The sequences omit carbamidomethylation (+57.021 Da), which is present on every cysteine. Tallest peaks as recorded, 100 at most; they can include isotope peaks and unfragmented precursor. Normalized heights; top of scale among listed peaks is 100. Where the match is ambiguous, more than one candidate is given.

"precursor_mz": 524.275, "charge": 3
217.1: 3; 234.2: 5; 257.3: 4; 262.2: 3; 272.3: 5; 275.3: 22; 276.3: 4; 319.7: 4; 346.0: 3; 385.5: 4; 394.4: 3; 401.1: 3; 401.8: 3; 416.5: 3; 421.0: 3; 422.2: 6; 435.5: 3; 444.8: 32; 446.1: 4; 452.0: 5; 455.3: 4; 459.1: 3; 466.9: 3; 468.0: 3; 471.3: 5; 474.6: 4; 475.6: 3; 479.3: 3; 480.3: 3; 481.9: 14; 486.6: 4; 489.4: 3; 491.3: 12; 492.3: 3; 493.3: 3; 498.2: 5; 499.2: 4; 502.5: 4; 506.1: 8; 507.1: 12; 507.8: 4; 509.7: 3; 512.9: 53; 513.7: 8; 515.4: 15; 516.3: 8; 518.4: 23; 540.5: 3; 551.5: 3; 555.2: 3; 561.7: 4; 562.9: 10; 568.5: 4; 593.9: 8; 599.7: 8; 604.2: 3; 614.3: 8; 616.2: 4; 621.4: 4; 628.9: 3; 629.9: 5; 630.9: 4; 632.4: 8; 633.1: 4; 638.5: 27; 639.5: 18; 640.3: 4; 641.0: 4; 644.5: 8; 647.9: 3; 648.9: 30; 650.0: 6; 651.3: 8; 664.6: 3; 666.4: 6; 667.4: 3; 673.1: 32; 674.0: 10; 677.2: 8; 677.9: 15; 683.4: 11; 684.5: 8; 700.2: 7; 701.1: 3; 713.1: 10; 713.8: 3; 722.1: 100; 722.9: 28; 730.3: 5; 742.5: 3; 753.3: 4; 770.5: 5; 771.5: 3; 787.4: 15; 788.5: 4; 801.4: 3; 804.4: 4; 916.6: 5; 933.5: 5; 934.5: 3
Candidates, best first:
  KPSAALDSYFTDKK (prob. 99%)
Modified residues: none; Formula: C71H111N17O23; Monoisotopic mass: 1569.8039 Da; Matched intensity: 41%; Bonds covered: 9 of 13; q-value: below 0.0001; Order not fixed by the main ion series: S3-A5, T11-D12
Peak identities: y13++ (722.1); y7++ (444.8); y12++ (673.1); b12++ (648.9); y5 (638.5); prec-H2O+++ (518.4); y2 (275.3); y13+++ (481.9); y4 (491.3); b7 (683.4); b13++ or y13-H2O++ (713.1); b9 (933.5); b8 (770.5); b6 (568.5); b5 (455.3); b8 isotope (771.5); y4 isotope (492.3); b9 isotope (934.5); y6 (801.4)

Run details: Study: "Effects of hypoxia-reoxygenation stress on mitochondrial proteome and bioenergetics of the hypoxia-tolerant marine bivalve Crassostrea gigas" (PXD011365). The specimen is from Magallana gigas. Conditions of this sample: material: gill mitochondria; extract: phosphoprotein-enriched mitochondrial proteins. The digesting enzyme was trypsin. MS2 resolution: low (0.5 m/z tolerance).